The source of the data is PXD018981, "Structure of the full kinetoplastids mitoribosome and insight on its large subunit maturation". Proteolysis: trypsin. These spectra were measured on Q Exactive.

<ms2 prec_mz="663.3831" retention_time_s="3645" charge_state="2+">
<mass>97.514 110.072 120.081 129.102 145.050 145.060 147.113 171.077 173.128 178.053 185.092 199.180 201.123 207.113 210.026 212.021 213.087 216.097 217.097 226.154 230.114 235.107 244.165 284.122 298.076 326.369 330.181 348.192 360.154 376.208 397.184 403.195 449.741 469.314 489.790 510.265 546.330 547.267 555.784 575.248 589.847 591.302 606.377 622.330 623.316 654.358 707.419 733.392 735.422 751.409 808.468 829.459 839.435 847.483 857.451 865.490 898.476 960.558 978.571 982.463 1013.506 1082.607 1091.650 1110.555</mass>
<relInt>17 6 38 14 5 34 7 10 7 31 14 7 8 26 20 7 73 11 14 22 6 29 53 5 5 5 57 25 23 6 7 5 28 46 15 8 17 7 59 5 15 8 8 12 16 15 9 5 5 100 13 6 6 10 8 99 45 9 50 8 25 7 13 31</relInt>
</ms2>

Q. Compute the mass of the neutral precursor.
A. The expression (m/z − 1.00728) × 2 evaluates to 1324.752 Da.

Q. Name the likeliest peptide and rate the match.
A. FSILGTTHPKPK
Match confidence: 99%

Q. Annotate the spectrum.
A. 110.072 immonium H | 120.081 immonium F | 129.102 y1-H2O | 147.113 y1 | 173.128 internal SI-CO | 201.123 internal SI | 207.113 a2 | 217.097 b2-H2O | 226.154 y2-H2O | 235.107 b2 | 244.165 y2 | 330.181 b3-H2O | 348.192 b3 | 397.184 internal GTTH | 469.314 y4 | 489.790 y9++ | 546.330 y10++ | 589.847 y11++ | 606.377 y5 | 707.419 y6 | 808.468 y7 | 829.459 a8 | 839.435 b8-H2O | 847.483 y8-H2O | 857.451 b8 | 865.490 y8 | 960.558 y9-H2O | 978.571 y9 | 1082.607 b10 | 1091.650 y10
Further peaks fit a co-eluting peptide: SGAPDFPSTYRK, charge 2, m/z 663.33; its peaks: 145.060 b2 | 216.097 b3 | 575.248 b6 | 654.358 y5 | 751.409 y6 | 898.476 y7 | 1013.506 y8 | 1110.555 y9